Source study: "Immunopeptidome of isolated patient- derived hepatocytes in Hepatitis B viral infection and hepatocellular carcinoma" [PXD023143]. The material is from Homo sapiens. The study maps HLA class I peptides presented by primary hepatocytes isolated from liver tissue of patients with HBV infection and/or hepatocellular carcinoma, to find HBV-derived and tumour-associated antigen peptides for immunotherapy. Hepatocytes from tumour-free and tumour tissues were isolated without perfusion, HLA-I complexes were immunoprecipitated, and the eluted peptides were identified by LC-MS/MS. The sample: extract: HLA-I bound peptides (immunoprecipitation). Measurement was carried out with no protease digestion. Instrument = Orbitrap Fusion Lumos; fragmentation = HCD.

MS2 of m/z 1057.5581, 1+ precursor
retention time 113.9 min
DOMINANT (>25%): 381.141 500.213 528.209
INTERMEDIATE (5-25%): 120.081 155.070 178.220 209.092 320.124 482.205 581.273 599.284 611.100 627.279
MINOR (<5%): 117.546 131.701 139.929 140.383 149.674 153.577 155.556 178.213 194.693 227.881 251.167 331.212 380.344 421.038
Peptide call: (pyro)-QPGDFVLSVL
Confidence: 90%
Modifications: cyclisation to pyroglutamate on the N-terminus; Molecular formula: C50H76N10O15; Calculated monoisotopic mass: 1056.5492 Da; Precursor mass error: +1.6 ppm; Intensity explained: 72%; Cleavages seen: 4 of 9; Taxon: Homo sapiens; Neutral mass: 1056.551 Da; Stretches of unproven order: Q1-P2, G3-D4, L7-L10
Peak labels:
209.092	b2
381.141	b4
528.209	b5
627.279	b6
500.213	a5
599.284	a6
320.124	internal GDF
120.081	imm(F)